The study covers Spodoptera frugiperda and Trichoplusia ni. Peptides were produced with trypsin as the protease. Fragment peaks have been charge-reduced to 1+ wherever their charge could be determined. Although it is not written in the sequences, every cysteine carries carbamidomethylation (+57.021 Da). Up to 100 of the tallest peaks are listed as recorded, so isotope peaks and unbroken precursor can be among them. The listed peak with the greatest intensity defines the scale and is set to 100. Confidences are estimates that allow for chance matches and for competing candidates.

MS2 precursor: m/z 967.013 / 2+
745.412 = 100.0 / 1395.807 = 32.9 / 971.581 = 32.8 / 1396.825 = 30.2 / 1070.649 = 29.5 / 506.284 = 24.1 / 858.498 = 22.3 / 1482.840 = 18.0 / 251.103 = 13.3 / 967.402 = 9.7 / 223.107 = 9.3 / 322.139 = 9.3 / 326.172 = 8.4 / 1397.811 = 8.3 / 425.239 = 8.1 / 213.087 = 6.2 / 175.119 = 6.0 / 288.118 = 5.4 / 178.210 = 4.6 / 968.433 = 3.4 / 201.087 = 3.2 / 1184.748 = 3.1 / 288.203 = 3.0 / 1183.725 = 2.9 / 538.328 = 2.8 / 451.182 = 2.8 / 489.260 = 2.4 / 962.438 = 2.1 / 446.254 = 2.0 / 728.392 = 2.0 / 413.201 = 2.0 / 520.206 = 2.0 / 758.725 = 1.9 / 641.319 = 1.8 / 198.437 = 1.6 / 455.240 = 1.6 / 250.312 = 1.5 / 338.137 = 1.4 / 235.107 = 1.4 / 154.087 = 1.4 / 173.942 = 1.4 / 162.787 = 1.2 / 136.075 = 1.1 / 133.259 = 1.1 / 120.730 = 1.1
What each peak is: 175.119: y1+, 506.284: y4+, 745.412: y7+, 858.498: y8+, 971.581: y9+, 1070.649: y10+, 1183.725: y11+, 1395.807: y13+, 1482.840: y14+, 251.103: b2+, 322.139: b3+, 451.182: b4+, 962.438: b9+, 489.260: y4-NH3+, 728.392: y7-NH3+, 520.206: b5-H2O+, 223.107: a2+, 201.087: AE internal, 213.087: PD internal, 235.107: YA internal, 288.118: AES internal, 326.172: PDI internal, 413.201: SPDI internal, 425.239: PDIV internal, 136.075: imm(Y)
Call: SYAESPDIVLLPAAPPHR
Conf.: very strong
Modifications: none | Molecular formula: C88H137N23O26 | Matched intensity: 81% | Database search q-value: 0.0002 | Observed mass: 1932.011 Da | Order not shown by the fragments: S1-Y2, P6-D7, P12-A14, P15-H17